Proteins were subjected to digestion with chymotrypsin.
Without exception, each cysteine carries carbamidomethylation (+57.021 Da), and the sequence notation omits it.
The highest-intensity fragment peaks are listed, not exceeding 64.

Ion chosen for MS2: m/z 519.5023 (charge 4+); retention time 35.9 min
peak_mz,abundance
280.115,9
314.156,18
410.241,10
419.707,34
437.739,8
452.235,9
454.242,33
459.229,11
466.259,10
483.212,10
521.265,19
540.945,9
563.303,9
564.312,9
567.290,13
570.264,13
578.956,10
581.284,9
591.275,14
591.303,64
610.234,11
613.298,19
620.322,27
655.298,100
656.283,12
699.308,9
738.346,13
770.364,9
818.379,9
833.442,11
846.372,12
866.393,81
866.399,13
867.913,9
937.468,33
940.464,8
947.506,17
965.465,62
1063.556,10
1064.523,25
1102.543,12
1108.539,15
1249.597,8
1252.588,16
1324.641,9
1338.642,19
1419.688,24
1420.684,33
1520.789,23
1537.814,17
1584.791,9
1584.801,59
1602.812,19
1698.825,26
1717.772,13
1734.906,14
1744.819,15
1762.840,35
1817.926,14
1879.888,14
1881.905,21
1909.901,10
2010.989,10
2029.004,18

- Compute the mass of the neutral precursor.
  M = (m/z − 1.00728) × 4 = 2073.980 Da.

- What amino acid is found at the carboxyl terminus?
  Phenylalanine, i.e. F.

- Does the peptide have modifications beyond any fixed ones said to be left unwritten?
  Yes, specifically oxidation on M3.

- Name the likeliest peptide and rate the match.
  RVM[Oxidation]DHPNVVCLKHCFF
Probability correct: 0.98

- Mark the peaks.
  - 410.24: internal PNVV
- 454.24: b4-CH4SO
- 591.30: b5-CH4SO
- 610.23: y4
- 655.30: b5
- 738.35: y5
- 866.39: b7
- 937.47: a8
- 965.47: b8
- 1064.52: b9
- 1420.68: y11
- 1584.79: b13-H2O
- 1602.81: b13
- 1698.83: b14-CH4SO
- 1744.82: b14-H2O
- 1762.84: b14
- 1881.91: a15
- 1909.90: b15

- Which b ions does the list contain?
  b5, b7, b8, b9, b13, b14 and b15.

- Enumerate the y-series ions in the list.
  y4, y5 and y11.

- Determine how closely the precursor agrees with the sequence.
  The computed m/z is 519.4998; the error is therefore +4.9 ppm.